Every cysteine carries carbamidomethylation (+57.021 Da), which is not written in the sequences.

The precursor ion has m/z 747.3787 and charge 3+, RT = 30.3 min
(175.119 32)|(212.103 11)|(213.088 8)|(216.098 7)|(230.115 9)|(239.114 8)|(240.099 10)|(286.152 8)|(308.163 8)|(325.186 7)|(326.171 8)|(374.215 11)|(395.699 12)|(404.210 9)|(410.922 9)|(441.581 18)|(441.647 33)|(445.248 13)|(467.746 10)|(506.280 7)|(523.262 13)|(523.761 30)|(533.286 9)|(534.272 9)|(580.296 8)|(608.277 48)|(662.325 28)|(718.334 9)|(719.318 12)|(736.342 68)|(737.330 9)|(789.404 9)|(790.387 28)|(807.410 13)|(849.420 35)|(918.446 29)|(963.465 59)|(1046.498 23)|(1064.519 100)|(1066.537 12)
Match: QTIAHQQQQLTNLQM[+31.9898]AAQR [90%]
PTMs: dioxidation on M15; Monoisotopic mass: 2239.1128 Da; Mass error: +0.7 ppm; Share of listed intensity explained: 83%; Taxon: Homo sapiens; Measured neutral mass: 2239.114 Da
Ion assignments:
(175.119 32) "y1"|(212.103 11) "b2-H2O"|(213.088 8) "b2-NH3"|(216.098 7) "int(TN)"|(230.115 9) "b2"|(239.114 8) "none"|(240.099 10) "none"|(286.152 8) "y2-NH3"|(308.163 8) "none"|(325.186 7) "b3-H2O"|(326.171 8) "b3-NH3"|(374.215 11) "y3"|(395.699 12) "b7-NH3++"|(404.210 9) "b7++"|(410.922 9) "none"|(441.581 18) "none"|(441.647 33) "none"|(445.248 13) "y4"|(467.746 10) "none"|(506.280 7) "none"|(523.262 13) "b9-H2O++"|(523.761 30) "b9-NH3++"|(533.286 9) "b5-H2O"|(534.272 9) "b5-NH3"|(580.296 8) "b10-NH3++"|(608.277 48) "y5"|(662.325 28) "b6-NH3"|(718.334 9) "none"|(719.318 12) "y6-NH3"|(736.342 68) "y6"|(737.330 9) "none"|(789.404 9) "b7-H2O"|(790.387 28) "b7-NH3"|(807.410 13) "b7"|(849.420 35) "y7"|(918.446 29) "b8-NH3"|(963.465 59) "y8"|(1046.498 23) "b9-NH3"|(1064.519 100) "y9"|(1066.537 12) "none"

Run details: Material from Homo sapiens was analysed. Sample conditions: strain: Flp-In T-REx HEK293; material: cell lysate; genotype: stable expression of EGFP-CALCOCO1; treatment: bait: EGFP-CALCOCO1; extract: GFP immunoprecipitate. enzyme=trypsin. Instrument used: Q Exactive. Fragmentation used: HCD.